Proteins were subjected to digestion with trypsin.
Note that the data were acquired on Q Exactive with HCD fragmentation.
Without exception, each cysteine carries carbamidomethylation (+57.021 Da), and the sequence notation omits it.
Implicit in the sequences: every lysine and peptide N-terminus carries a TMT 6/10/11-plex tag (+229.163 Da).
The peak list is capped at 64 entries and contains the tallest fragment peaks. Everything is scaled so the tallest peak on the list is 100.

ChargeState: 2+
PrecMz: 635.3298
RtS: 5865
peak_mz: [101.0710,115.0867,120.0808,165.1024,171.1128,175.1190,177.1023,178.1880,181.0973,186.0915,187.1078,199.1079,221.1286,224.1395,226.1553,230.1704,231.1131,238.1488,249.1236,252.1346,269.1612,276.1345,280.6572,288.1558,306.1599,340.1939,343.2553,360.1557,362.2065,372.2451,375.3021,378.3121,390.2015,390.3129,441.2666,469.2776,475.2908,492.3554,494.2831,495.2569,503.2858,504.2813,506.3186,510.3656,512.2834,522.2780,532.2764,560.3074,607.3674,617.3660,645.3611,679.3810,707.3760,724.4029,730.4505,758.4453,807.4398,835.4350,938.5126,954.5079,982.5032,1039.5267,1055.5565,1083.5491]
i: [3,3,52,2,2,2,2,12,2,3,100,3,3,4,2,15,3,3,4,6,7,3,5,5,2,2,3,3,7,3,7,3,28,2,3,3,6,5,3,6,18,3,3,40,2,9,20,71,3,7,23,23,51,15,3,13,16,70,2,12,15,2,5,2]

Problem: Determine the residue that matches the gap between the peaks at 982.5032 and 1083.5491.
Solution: A residue mass of 101.0477, that of threonine (T), matches the observed gap of 101.0459.

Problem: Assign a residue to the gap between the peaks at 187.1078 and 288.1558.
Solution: Gap of 101.0480 observed, consistent with residue mass 101.0477 for threonine (T).

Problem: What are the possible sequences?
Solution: CLGFQFTPA (99%)

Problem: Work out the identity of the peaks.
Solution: 187.1078 = y2 | 560.3074 = b3 | 835.4350 = b5 | 120.0808 = immonium F | 707.3760 = b4 | 390.2015 = b1 | 679.3810 = a4 | 503.2858 = b2 | 807.4398 = a5 | 230.1704 = tag ion | 982.5032 = b6 | 954.5079 = a6 | 362.2065 = a1 | 475.2908 = a2 | 1055.5565 = a7 | 288.1558 = y3 | 249.1236 = internal FT | 101.0710 = immonium Q | 276.1345 = internal FQ | 231.1131 = internal FT-H2O | 199.1079 = internal TP | 221.1286 = internal FT-CO | 1083.5491 = b7 | 171.1128 = internal LG | 181.0973 = internal TP-H2O

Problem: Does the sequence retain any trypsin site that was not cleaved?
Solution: Count: 0.

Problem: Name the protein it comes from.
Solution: Hormone-sensitive lipase (LIPE, Q05469), residues 469 to 477.

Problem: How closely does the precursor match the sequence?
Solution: Since the calculated m/z is 635.3286, the error works out to +1.9 ppm.

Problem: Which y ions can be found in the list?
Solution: y2 and y3.